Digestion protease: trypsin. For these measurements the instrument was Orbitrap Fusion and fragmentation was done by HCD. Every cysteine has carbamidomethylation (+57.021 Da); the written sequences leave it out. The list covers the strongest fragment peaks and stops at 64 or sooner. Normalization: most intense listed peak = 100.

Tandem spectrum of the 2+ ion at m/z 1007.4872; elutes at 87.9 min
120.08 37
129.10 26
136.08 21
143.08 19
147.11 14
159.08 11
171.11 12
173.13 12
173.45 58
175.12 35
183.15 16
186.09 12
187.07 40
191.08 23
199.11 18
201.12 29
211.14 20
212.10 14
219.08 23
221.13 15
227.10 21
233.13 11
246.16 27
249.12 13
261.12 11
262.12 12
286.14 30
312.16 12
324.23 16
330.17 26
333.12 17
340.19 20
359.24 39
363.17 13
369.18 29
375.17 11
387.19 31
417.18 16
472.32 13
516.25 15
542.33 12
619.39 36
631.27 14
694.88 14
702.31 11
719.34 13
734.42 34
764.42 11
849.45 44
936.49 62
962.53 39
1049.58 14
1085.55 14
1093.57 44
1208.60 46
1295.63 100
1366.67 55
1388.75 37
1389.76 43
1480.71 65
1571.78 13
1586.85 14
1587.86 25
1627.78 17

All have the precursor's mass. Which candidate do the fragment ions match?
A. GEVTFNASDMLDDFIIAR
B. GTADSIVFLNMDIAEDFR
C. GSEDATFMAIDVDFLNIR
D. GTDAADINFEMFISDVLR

Result: A, GEVTFNASDMLDDFIIAR. Count the b and y ions that match: 18 for A, 2 for B, 1 for C and 2 for D.

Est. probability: 99%
Fragment ions:
120.08	imm F
159.08	a2
173.13	internal VT-CO
175.12	y1
186.09	internal NA
187.07	b2
201.12	internal VT
221.13	internal TF-CO
246.16	y2
249.12	internal TF
262.12	internal FN
286.14	b3
312.16	internal EVT-H2O
330.17	internal EVT
359.24	y3
363.17	internal TFN
369.18	b4-H2O
387.19	b4
472.32	y4
516.25	b5-H2O
619.39	y5
631.27	b6-NH3
702.31	b7-NH3
719.34	b7
734.42	y6
849.45	y7
962.53	y8
1093.57	y9
1208.60	y10
1295.63	y11
1366.67	y12
1480.71	y13
1627.78	y14
Probable co-eluting peptide: SMNPYPIIFALANPTPEILPEEVHAVR (3+), giving b2 219.08, b3 333.12, y8 936.49, y9 1049.58, y12 1388.75, y14 1586.85